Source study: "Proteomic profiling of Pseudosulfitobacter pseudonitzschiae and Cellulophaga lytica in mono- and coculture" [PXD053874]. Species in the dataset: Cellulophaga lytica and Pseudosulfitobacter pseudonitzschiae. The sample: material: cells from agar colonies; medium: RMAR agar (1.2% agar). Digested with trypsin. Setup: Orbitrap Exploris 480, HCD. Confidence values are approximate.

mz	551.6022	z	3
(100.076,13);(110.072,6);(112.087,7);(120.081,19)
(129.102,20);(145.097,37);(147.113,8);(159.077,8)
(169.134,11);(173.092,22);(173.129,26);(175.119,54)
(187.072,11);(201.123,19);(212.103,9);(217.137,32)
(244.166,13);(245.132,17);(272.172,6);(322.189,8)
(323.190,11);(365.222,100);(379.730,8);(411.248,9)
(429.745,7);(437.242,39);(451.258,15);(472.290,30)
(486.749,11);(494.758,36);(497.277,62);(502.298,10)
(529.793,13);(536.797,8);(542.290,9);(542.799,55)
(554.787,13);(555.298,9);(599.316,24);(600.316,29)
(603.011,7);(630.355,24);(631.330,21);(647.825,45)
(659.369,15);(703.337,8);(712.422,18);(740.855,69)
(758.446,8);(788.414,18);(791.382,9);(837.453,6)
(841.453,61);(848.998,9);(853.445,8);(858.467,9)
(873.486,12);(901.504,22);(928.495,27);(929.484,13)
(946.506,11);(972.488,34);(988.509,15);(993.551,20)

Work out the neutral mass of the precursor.
1651.785 Da [(m/z − 1.00728) × 3].

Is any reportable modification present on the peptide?
Nope.

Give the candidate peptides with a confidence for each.
ATGEGEDPEDKIVHR
Probability: 99%

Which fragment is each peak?
175.119,y1
411.248,y3
993.551,y8
497.277,y8(2+)
554.787,y9(2+)
647.825,y11(2+)
740.855,y13(2+)
791.382,y14(2+)
173.092,b2
703.337,y12-H2O(2+)
212.103,b3-H2O
145.097,a2
110.072,imm(H)
112.087,imm(R-NH3)

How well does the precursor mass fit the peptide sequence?
Calc. m/z 551.6007, error +2.8 ppm.

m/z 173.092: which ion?
m/z 173.092: b2, the first 2 residues (AT), charge 1+.

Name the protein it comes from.
PhnA protein (Celly_2646, F0R9W8, Cellulophaga lytica), residues 112 to 126.

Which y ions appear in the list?
y1, y3, y8, y9, y11, y13 and y14.